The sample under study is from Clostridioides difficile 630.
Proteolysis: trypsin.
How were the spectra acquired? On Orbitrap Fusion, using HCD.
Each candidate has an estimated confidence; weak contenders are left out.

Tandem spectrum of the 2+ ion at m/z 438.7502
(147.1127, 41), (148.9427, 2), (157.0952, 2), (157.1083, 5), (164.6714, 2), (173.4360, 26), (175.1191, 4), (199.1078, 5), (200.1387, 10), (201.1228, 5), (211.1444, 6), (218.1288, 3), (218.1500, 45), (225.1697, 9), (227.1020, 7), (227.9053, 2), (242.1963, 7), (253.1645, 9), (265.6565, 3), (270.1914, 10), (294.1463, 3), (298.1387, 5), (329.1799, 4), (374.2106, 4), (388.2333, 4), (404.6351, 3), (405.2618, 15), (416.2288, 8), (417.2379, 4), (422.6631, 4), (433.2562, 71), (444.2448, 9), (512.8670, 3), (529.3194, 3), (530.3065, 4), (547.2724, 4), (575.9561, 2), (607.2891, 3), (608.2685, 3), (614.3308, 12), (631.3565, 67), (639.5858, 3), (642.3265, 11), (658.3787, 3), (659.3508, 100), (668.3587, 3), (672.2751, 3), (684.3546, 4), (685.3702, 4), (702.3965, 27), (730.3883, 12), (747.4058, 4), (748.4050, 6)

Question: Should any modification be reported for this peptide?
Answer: No reportable modification.

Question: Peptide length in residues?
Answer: Number of residues: 7.

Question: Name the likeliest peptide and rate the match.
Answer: RLYPEAK, strong, 95%

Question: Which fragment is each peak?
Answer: y1 at 147.11, internal PE-CO at 199.11, y2-H2O at 200.14, y2-NH3 at 201.12, y2 at 218.15, internal PE at 227.10, a2 at 242.20, b2-NH3 at 253.16, b4++ at 265.66, b2 at 270.19, internal PEA at 298.14, y3-H2O at 329.18, a3 at 405.26, b3-NH3 at 416.23, b3 at 433.26, y4 at 444.24, b4 at 530.31, a5 at 631.36, b5-NH3 at 642.33, b5 at 659.35, a6 at 702.40, b6 at 730.39

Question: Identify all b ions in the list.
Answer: b2, b3, b4, b5 and b6.